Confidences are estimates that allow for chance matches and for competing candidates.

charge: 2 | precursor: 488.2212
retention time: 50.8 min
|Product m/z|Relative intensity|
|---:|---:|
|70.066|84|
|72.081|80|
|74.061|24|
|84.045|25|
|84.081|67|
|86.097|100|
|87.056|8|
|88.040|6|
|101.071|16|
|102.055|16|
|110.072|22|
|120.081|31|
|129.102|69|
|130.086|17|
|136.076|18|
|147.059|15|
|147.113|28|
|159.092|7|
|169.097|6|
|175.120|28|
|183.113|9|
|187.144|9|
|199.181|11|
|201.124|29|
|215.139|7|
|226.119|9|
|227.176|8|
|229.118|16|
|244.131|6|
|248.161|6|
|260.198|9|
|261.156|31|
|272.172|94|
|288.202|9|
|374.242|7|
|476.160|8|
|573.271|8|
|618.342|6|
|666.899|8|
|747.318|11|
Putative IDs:
#1 VEC(pam)WDPR [probable, 90%]
Modifications: propionamide on C3
Matched intensity: 42%
Backbone bonds with an ion: 4 of 6
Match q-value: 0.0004
Protein's organism: Homo sapiens
Order not shown by the fragments: V1-E2, W4-D5
What each peak is:
immonium P: 70.066
immonium V: 72.081
immonium E-H2O: 84.045
immonium D: 88.040
immonium E: 102.055
immonium W: 159.092
y(1): 175.120
a(2): 201.124
b(2): 229.118
y(2): 272.172
internal-C(pam)WD: 476.160
y(4): 573.271
y(5): 747.318

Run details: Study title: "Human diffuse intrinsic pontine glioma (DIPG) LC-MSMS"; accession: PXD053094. Sample species: Homo sapiens. Digestion of the proteins employed trypsin. The fragmentation method was HCD, and the measurements were made on Q Exactive HF.